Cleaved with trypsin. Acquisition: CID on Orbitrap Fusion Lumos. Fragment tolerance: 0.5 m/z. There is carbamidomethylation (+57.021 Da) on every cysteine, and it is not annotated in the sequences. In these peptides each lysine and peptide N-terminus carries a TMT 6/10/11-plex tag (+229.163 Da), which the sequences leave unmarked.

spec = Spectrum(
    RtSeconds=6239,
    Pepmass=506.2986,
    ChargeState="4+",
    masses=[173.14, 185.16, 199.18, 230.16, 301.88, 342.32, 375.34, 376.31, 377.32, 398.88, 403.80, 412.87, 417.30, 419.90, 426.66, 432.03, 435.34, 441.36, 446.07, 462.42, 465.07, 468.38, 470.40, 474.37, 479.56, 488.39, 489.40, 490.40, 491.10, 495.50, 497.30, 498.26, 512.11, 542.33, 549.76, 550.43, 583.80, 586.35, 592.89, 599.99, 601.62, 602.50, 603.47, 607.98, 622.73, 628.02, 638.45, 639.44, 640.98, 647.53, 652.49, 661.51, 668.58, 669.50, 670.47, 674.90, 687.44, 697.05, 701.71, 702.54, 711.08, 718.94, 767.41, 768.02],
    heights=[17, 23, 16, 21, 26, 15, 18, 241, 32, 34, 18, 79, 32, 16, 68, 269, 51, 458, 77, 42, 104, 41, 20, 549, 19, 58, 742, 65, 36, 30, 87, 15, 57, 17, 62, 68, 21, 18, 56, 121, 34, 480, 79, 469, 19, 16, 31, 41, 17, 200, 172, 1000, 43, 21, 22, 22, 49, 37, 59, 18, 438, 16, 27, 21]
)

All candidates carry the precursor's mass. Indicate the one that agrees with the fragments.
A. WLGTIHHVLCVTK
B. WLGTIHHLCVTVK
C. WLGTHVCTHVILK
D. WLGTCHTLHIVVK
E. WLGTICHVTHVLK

Option C. b and y ions with a match: 10 for A, 10 for B, 27 for C, 11 for D and 12 for E.

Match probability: 99%
Interpreted peaks: 376.31: y1 | 377.32: y1 isotope | 441.36: b9^3 | 470.40: y6^2 | 474.37: b10^3 | 489.40: y2 | 490.40: y2 isotope | 550.43: y7^2 | 592.89: b8^2 | 599.99: y8^2 | 602.50: y3 | 603.47: y3 isotope | 652.49: b9-H2O^2 | 661.51: b9^2 | 668.58: y9^2 | 687.44: b4 | 711.08: b10^2 | 767.41: b11^2